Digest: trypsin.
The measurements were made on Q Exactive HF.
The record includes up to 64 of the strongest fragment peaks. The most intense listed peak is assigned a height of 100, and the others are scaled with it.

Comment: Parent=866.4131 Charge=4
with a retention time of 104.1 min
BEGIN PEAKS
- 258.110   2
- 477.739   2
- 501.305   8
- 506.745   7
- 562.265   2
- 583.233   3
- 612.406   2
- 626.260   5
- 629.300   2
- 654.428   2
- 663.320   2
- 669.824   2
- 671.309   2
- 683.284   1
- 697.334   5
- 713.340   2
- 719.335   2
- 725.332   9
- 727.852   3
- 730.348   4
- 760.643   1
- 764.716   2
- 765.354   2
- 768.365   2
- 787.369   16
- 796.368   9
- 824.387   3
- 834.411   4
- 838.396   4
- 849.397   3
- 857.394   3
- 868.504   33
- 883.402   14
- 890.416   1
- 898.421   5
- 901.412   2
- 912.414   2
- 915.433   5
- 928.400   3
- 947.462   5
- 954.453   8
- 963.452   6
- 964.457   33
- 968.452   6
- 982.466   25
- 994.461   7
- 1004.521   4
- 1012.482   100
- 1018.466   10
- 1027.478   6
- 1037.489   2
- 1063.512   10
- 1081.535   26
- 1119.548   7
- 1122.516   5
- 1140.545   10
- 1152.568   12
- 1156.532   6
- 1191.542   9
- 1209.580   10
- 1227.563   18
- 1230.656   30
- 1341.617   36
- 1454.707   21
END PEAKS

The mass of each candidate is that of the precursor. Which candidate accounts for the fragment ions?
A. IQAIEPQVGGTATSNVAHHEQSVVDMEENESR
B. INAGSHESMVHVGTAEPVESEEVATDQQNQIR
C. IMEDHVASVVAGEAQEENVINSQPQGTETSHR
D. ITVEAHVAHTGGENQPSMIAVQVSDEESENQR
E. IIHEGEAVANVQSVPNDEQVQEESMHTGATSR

It is C, IMEDHVASVVAGEAQEENVINSQPQGTETSHR. The b and y ion matches total 0 for A, 1 for B, 26 for C, 0 for D and 0 for E.

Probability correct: 99%
Explained peaks:
| m/z | ion |
|---|---|
| 258.110 | internal QE |
| 506.745 | y9 2+ |
| 562.265 | y10-NH3 2+ |
| 626.260 | b5 |
| 629.300 | y5 |
| 669.824 | b13 2+ |
| 671.309 | y12 2+ |
| 697.334 | a6 |
| 719.335 | y13-NH3 2+ |
| 725.332 | b6 |
| 727.852 | y13 2+ |
| 730.348 | y6 |
| 787.369 | y7 |
| 796.368 | b7 |
| 834.411 | y15 2+ |
| 883.402 | b8 |
| 890.416 | y16-NH3 2+ |
| 898.421 | b17 2+ |
| 915.433 | y8 |
| 954.453 | y17-H2O 2+ |
| 963.452 | y17 2+ |
| 964.457 | b9-H2O |
| 982.466 | b9 |
| 994.461 | y9-H2O |
| 1012.482 | y9 |
| 1018.466 | y18-H2O 2+ |
| 1027.478 | y18 2+ |
| 1063.512 | b10-H2O |
| 1081.535 | b10 |
| 1122.516 | y10-H2O |
| 1140.545 | y10 |
| 1152.568 | b11 |
| 1191.542 | y22 2+ |
| 1209.580 | b12 |
| 1227.563 | y11 |
| 1341.617 | y12 |
| 1454.707 | y13 |